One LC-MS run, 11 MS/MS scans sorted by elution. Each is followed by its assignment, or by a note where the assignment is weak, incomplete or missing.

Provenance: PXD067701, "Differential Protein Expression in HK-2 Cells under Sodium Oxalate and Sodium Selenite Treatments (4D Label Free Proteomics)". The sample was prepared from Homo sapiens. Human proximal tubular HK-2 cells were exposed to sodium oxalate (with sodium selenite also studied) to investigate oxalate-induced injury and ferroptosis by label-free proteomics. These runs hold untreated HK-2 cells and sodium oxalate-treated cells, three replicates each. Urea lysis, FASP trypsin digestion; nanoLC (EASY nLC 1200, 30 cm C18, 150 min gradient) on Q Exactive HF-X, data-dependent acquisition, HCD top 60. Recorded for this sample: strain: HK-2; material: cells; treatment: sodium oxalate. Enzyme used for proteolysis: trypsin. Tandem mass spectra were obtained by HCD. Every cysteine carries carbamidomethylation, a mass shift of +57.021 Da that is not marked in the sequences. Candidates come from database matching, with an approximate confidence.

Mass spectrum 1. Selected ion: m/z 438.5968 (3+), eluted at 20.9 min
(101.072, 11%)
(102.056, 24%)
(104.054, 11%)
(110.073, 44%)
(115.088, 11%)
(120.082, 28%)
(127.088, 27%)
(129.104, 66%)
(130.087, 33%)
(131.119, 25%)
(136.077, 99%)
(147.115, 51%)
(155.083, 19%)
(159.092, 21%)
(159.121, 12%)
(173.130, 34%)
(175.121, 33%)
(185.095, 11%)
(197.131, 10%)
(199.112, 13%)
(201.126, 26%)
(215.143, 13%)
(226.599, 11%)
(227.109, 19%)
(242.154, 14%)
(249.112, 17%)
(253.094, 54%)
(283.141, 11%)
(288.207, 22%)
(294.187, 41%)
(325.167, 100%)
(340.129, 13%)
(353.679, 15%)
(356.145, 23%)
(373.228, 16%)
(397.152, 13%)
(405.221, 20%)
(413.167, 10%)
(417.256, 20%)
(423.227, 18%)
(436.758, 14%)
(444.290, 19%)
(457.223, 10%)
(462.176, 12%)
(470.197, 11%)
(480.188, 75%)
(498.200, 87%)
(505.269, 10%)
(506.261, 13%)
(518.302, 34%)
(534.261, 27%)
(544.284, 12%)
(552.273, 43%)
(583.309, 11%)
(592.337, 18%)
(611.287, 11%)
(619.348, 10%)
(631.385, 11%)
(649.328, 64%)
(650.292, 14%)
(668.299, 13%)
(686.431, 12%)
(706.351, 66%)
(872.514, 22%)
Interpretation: LQTVWNKPTVK
Confidence in the match: likely, 80%
Alternatives: something unlisted (long shot, 20%)
Ion assignments: 147.115 [y1] | 444.290 [y4] | 686.431 [y6] | 872.514 [y7] | 436.758 [y7 2+] | 242.154 [b2] | 129.104 [y1-H2O] | 130.087 [y1-NH3] | 592.337 [y10-NH3 2+] | 101.072 [imm Q] | 159.092 [imm W]

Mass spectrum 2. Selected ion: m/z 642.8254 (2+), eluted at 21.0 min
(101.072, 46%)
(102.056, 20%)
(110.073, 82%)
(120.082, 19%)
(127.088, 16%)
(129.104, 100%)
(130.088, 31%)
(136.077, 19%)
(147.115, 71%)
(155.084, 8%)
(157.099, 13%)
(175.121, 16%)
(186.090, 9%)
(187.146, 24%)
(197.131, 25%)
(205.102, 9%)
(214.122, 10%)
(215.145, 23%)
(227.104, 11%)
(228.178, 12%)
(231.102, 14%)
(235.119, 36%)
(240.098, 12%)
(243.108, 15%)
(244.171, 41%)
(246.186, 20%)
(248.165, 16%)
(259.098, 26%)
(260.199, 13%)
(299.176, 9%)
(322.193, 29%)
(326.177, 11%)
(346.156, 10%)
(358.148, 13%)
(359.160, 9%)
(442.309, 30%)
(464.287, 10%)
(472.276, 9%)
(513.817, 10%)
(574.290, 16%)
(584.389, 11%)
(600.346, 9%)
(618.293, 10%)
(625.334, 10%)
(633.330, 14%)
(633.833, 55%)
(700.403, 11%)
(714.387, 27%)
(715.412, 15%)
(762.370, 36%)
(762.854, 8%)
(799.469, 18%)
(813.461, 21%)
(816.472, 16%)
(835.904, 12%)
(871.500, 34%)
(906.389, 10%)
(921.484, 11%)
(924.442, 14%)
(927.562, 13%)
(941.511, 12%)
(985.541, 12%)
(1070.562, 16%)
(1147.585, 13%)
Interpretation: HPEMSNLDLTK
Confidence in the match: near certain, 99%
From protein: Nucleolar transcription factor 1 (UBTF, P17480)
Peptide ends: one end was not made by the enzyme
Ion assignments: 147.115 [y1] | 248.165 [y2] | 921.484 [y8] | 1147.585 [y10] | 574.290 [y10 2+] | 235.119 [b2] | 129.104 [y1-H2O] | 130.088 [y1-NH3] | 346.156 [b3-H2O] | 906.389 [b8-H2O] | 358.148 [int(PEM)] | 102.056 [imm E] | 110.073 [imm H]

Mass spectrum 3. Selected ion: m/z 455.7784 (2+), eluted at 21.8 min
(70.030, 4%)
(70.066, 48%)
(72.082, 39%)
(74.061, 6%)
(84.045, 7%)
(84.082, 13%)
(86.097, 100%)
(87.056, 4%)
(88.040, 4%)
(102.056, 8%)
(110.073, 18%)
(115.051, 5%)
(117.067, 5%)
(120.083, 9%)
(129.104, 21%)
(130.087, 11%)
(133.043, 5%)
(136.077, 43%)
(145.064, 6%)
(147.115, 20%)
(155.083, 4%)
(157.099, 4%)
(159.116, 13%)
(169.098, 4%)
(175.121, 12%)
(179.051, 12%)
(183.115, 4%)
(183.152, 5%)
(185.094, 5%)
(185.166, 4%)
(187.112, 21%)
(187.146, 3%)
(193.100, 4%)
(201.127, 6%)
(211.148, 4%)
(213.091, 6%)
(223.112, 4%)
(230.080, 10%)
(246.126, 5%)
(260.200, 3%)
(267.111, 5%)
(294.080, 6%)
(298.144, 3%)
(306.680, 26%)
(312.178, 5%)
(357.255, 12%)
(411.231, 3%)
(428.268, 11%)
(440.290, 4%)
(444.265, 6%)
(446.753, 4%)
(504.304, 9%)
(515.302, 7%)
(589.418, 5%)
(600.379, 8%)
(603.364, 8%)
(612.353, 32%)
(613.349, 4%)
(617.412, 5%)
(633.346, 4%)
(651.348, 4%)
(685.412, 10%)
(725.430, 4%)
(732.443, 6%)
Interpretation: unknown

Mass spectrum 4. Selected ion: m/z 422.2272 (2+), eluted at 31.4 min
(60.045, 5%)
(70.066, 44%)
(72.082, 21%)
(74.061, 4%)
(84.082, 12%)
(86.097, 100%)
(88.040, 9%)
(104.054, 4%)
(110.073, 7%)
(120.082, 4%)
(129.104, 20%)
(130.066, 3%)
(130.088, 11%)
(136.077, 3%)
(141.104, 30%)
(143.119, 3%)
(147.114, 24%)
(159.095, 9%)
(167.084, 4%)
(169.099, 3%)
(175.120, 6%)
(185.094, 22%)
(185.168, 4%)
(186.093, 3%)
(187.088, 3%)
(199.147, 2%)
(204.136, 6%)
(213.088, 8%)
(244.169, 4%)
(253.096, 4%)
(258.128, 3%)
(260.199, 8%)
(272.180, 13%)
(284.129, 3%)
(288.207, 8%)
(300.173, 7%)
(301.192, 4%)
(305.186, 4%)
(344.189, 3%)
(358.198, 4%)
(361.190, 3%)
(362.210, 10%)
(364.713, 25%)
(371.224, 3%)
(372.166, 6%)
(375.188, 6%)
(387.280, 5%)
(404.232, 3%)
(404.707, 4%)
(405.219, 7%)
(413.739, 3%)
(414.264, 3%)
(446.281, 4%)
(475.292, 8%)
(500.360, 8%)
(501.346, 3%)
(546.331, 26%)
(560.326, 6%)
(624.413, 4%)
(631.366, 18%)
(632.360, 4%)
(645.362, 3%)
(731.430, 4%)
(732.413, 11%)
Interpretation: DPANWLK
Confidence in the match: near certain, 99%
From protein: Cadherin-2 (CDH2, P19022)
Peptide ends: one end was not made by the enzyme
Ion assignments: 147.114 [y1] | 260.199 [y2] | 446.281 [y3] | 560.326 [y4] | 631.366 [y5] | 364.713 [y6 2+] | 213.088 [b2] | 284.129 [b3] | 129.104 [y1-H2O] | 130.088 [y1-NH3] | 88.040 [a1] | 185.094 [a2] | 141.104 [int(PA-CO)] | 169.099 [int(PA)] | 272.180 [int(WL-CO)] | 300.173 [int(WL)] | 70.066 [imm P] | 84.082 [imm K-NH3] | 86.097 [imm L/I] | 159.095 [imm W]

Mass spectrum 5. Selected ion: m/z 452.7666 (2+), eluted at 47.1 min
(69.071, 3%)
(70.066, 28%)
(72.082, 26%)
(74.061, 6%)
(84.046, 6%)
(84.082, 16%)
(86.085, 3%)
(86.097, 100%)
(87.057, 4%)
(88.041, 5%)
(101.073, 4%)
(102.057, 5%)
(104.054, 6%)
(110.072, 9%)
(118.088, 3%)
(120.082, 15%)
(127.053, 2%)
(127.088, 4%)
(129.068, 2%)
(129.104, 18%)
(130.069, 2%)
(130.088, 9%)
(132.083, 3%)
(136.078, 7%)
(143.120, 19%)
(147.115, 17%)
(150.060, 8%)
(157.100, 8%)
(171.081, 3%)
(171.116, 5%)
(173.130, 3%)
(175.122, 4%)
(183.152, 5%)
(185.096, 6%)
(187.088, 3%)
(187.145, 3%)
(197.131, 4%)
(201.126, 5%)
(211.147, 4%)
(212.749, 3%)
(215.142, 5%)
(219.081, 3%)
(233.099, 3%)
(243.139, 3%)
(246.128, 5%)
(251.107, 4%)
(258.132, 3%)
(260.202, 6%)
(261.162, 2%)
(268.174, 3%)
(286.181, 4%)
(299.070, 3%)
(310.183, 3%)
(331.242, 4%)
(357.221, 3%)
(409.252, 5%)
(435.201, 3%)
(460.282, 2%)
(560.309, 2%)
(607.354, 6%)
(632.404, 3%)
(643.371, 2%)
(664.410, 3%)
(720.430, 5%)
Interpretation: SPLFAELK
Confidence in the match: very likely, 90%
From protein: Serine/threonine-protein kinase 24 (STK24, Q9Y6E0)
Peptide ends: one end was not made by the enzyme
Ion assignments: 147.115 [y1] | 260.202 [y2] | 460.282 [y4] | 607.354 [y5] | 720.430 [y6] | 409.252 [y7 2+] | 185.096 [b2] | 129.104 [y1-H2O] | 130.088 [y1-NH3] | 157.100 [a2] | 183.152 [int(PL-CO)] | 211.147 [int(PL)] | 215.142 [int(EL-CO)] | 243.139 [int(EL)] | 261.162 [int(LF)] | 70.066 [imm P] | 84.046 [imm E-H2O] | 84.082 [imm K-NH3] | 86.097 [imm L/I] | 102.057 [imm E] | 120.082 [imm F]

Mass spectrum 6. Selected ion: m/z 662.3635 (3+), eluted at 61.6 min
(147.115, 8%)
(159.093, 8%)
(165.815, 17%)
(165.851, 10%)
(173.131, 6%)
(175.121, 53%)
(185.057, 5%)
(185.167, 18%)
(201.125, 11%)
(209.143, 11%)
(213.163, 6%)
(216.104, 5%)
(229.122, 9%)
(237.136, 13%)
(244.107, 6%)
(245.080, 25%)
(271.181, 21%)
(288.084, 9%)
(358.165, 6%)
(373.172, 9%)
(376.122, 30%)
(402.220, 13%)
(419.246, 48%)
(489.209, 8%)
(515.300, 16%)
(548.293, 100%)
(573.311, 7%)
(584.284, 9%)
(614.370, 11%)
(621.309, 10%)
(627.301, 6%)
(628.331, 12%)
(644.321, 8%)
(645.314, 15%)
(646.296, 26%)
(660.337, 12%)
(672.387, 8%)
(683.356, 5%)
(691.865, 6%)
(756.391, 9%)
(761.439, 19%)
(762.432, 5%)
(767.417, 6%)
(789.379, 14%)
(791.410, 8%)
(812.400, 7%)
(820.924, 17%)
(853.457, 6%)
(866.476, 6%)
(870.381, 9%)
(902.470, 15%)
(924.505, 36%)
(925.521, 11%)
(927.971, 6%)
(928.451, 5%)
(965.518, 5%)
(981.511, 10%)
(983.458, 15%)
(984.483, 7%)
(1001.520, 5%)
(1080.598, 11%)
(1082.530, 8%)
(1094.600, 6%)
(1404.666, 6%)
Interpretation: LVYNNTSIVQDEILAHR
Confidence in the match: toss-up, 60%
Alternatives: something unlisted (toss-up, 40%)
Ion assignments: 175.121 [y1] | 853.457 [y7] | 981.511 [y8] | 1080.598 [y9] | 213.163 [b2] | 927.971 [y16-NH3 2+] | 185.167 [a2]

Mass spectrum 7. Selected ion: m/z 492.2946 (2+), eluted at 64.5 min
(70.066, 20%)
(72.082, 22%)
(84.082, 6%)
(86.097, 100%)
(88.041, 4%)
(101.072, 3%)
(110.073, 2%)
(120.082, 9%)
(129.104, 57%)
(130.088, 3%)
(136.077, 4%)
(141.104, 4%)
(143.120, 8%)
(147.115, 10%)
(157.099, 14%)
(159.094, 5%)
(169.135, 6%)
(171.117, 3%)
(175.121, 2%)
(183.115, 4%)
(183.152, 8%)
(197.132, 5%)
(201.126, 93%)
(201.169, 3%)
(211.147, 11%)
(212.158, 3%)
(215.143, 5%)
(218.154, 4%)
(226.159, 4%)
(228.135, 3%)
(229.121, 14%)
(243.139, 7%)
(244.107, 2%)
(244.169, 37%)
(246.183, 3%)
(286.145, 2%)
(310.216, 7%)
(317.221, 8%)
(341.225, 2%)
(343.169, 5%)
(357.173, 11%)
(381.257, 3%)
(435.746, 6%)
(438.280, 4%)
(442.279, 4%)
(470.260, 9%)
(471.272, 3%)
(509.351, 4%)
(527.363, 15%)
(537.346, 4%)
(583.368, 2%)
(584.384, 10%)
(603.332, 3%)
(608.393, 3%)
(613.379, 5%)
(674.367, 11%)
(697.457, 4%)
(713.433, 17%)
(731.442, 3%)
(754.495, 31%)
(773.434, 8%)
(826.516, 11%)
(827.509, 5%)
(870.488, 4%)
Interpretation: LPVAWLER
Confidence in the match: toss-up, 45%
Alternatives: something unlisted (toss-up, 55%)
Ion assignments: 175.121 [y1] | 603.332 [y4] | 674.367 [y5] | 773.434 [y6] | 870.488 [y7] | 435.746 [y7 2+] | 211.147 [b2] | 310.216 [b3] | 381.257 [b4] | 183.152 [a2] | 70.066 [imm P] | 72.082 [imm V] | 86.097 [imm L/I] | 159.094 [imm W]

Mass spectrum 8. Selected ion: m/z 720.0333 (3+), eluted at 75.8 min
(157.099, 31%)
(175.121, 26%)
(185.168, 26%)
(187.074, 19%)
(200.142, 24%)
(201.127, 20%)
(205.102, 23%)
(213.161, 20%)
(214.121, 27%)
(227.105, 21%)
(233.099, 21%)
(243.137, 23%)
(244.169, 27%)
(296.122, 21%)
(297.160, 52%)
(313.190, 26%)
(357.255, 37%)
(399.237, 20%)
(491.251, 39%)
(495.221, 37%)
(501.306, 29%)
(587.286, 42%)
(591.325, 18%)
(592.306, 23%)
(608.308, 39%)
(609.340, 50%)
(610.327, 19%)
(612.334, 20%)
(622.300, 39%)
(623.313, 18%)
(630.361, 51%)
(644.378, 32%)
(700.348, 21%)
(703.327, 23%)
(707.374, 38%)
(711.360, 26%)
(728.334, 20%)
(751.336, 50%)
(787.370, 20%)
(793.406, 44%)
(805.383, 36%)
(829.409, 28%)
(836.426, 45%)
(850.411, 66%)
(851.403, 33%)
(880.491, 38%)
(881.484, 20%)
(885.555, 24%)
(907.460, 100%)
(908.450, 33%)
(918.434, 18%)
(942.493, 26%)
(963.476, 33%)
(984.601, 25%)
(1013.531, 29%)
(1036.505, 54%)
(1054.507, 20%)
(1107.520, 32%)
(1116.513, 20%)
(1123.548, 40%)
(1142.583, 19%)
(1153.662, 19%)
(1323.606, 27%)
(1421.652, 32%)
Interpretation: QALPAQPESLCIVEMGGTEK
Confidence in the match: very likely, 90%
From protein: Splicing factor 3B subunit 3 (SF3B3, Q15393)
Peptide ends: one end was not made by the enzyme
Ion assignments: 491.251 [y5] | 622.300 [y6] | 751.336 [y7] | 850.411 [y8] | 313.190 [b3] | 609.340 [b6] | 591.325 [b6-H2O] | 592.306 [b6-NH3]

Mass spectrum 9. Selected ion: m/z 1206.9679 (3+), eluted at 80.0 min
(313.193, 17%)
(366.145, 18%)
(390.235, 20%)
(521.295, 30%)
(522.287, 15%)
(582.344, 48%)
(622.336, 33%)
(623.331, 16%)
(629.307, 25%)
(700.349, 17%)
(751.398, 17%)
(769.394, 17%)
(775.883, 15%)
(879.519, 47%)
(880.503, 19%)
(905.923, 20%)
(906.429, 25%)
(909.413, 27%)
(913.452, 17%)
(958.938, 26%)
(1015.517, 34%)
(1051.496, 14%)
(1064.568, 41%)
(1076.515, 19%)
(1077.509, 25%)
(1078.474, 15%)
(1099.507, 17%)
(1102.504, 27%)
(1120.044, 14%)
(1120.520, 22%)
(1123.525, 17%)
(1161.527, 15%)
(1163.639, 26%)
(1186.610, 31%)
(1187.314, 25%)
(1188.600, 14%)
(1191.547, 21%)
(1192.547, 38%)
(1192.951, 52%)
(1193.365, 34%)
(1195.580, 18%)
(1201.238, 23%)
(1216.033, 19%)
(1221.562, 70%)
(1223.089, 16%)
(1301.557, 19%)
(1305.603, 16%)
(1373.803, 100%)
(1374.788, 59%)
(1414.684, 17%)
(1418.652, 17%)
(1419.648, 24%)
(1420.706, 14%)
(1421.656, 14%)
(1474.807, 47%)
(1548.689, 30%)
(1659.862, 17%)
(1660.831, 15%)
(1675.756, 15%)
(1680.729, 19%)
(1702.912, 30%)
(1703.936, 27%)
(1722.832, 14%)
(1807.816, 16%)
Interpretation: HTFSGVASVESSSGEAFHVGK[Carbamyl]TPIVGQPSIPGGPVR
Confidence in the match: long shot, 35%
Alternatives: something unlisted (likely, 65%)
Ion assignments: 582.344 [y6] | 879.519 [y9] | 1064.568 [y11] | 1163.639 [y12] | 1373.803 [y14] | 629.307 [b6] | 700.349 [b7] | 1102.504 [b11] | 1680.729 [b17] | 909.413 [b18 2+] | 958.938 [b19 2+] | 1123.525 [b22 2+] | 1722.832 [b35 2+]

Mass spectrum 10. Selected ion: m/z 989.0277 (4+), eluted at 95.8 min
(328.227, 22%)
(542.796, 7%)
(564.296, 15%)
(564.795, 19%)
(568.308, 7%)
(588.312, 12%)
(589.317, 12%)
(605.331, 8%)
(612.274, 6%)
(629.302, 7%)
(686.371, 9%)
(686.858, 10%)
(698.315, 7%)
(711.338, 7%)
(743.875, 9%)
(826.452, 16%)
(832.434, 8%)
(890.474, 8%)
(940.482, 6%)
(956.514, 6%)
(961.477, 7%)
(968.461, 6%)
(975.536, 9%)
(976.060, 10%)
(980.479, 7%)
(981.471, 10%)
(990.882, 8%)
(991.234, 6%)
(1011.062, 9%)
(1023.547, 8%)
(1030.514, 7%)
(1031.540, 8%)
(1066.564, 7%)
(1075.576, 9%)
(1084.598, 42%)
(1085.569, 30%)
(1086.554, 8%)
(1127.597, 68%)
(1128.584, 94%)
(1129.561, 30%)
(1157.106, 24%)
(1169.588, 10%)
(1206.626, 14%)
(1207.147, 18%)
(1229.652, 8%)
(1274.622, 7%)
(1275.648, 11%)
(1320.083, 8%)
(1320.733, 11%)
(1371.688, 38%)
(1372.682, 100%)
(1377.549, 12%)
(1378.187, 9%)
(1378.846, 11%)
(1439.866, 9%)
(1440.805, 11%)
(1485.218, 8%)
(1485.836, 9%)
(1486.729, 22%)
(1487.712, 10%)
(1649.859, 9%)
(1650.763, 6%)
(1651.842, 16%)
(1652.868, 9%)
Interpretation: AISNNEADAVTLDGGLVYEAGLKPNN[Deamidated]LKPVVAEFHGTK
Confidence in the match: toss-up, 45%
Alternatives: AISNNEADAVTLDGGLVYEAGLKPN[Deamidated]NLKPVVAEFHGTK (long shot, 20%); something unlisted (long shot, 35%)
Too few site-determining ions to place the modification firmly.
Ion assignments (first sequence): 589.317 [y5] | 1084.598 [y10] | 542.796 [y10 2+] | 1440.805 [y13] | 826.452 [y15 2+] | 890.474 [y16 2+] | 975.536 [y18 2+] | 1011.062 [y19 2+] | 1075.576 [y20 2+] | 1157.106 [y21 2+] | 1206.626 [y22 2+] | 956.514 [y27 3+] | 629.302 [b6] | 1066.564 [y10-H2O] | 612.274 [b6-NH3]

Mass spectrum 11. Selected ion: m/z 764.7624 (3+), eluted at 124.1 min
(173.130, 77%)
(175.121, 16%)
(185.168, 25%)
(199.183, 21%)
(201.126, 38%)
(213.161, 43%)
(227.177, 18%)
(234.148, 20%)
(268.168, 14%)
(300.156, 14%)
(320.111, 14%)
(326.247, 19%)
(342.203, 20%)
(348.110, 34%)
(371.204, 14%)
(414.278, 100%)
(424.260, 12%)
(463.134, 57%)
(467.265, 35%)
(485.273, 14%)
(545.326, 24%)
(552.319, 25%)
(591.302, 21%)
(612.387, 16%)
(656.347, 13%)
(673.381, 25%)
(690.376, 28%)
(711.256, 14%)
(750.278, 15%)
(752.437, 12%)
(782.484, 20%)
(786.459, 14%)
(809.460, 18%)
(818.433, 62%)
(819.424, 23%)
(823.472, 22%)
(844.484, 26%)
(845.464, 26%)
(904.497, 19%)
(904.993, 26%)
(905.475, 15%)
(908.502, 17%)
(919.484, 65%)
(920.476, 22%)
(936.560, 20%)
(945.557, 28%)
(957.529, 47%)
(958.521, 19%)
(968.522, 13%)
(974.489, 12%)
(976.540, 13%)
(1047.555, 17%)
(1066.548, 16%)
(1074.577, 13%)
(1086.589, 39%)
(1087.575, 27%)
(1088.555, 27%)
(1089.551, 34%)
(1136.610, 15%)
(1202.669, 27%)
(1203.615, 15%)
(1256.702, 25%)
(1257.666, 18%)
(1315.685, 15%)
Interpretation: TVGGGLPGIGVQGLEGNLQMPGIK
Confidence in the match: very likely, 90%
From protein: Neuroblast differentiation-associated protein AHNAK (AHNAK, Q09666)
Peptide ends: one end was not made by the enzyme
Ion assignments: 414.278 [y4] | 545.326 [y5] | 673.381 [y6] | 786.459 [y7] | 957.529 [y9] | 1086.589 [y10] | 1256.702 [y12] | 904.497 [y18 2+] | 201.126 [b2] | 485.273 [b6] | 752.437 [b9] | 809.460 [b10] | 656.347 [y6-NH3] | 1087.575 [y23-NH3 2+] | 467.265 [b6-H2O] | 173.130 [a2] | 268.168 [int(GLP)] | 300.156 [int(GLE)] | 424.260 [int(PGIGV)] | 552.319 [int(PGIGVQ)] | 904.993 [y18 2+ M+1]